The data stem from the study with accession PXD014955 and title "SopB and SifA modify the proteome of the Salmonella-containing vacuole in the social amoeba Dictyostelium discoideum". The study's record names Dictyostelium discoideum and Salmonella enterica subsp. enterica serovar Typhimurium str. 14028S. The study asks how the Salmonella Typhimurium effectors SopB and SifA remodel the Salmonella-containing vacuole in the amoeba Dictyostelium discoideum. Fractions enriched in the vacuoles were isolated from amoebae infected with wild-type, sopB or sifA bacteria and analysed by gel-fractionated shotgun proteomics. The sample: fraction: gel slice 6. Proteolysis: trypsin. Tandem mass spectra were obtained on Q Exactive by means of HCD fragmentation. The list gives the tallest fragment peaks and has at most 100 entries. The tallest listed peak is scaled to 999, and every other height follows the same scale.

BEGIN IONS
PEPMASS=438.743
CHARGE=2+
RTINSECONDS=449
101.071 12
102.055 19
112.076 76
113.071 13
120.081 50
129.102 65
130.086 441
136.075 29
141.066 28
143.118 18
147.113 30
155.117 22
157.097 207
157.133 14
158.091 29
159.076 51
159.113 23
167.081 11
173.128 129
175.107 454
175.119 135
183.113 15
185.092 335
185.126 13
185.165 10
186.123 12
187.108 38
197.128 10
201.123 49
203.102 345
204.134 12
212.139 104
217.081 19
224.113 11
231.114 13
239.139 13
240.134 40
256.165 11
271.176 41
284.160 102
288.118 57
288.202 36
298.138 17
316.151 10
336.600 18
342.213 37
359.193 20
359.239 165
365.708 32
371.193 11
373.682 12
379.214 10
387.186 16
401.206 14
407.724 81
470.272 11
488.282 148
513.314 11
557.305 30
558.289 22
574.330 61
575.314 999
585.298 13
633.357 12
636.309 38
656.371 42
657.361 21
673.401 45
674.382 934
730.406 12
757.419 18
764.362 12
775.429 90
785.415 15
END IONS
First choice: TTVSQ[+0.9840]ALR
Certainty: almost certain
Alternative assignments: none
PTMs: deamidation on Q5
Formula: C36H65N11O14
Theoretical neutral mass: 875.4712 Da
Bonds covered: 7 of 7
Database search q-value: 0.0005
Protein: Large ribosomal subunit protein uL4 (rpl4, Q54Z69)
Protein positions: 214-221
Assignments:
157.13  int(AL-CO)
158.09  y1-NH3+
159.11  int(VS-CO)
173.13  int(TV-CO)
175.11  a2+
175.12  y1+
183.11  int(TV-H2O)
185.09  b2-H2O+
185.13  int(AL)
187.11  int(VS)
201.12  int(TV)
203.10  b2+
217.08  int(SQ[+0.9840])
271.18  y2-NH3+
284.16  b3-H2O+
288.12  int(SQ[+0.9840]A)
288.20  y2+
298.14  int(VSQ[+0.9840]-H2O)
316.15  int(VSQ[+0.9840])
342.21  y3-NH3+
359.24  y3+
371.19  b4-H2O+
379.21  y7-H2O++
387.19  int(VSQ[+0.9840]A)
470.27  y4-H2O+
488.28  y4+
557.31  y5-H2O+
558.29  y5-NH3+
575.31  y5+
656.37  y6-H2O+
657.36  y6-NH3+
674.38  y6+
757.42  y7-H2O+
775.43  y7+